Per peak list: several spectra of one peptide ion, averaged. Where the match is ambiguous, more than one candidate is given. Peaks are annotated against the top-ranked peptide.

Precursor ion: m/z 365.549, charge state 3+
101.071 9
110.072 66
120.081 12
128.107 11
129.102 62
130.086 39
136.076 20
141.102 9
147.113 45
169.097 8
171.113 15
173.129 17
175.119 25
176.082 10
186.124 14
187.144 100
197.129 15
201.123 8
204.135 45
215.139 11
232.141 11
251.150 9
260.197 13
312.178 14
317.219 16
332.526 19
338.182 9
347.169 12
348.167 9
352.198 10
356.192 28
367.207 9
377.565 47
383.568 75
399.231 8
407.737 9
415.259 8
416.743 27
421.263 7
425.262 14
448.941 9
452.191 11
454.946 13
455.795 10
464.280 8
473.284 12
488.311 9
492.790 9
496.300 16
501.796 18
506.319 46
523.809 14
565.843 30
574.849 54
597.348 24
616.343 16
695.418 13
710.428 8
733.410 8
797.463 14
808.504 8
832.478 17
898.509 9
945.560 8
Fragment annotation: 175.119 = y1, 312.178 = y2, 425.262 = y3, 496.300 = y4, 597.348 = y5, 710.428 = y6, 797.463 = y7, 399.231 = y7++, 898.509 = y8, 332.526 = y9+++, 197.129 = b2, 110.072 = imm. H
Peptide call: VPTSLTALHR
Conf.: 0.99
Alternative assignments: none
PTMs: none; Monoisotopic mass: 1093.6244 Da; Share of listed intensity explained: 18%; Cleavages seen: 9 of 9; Residues the ladder does not order: none

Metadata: The origin of the sample is Escherichia coli. Precursor fragmentation: HCD.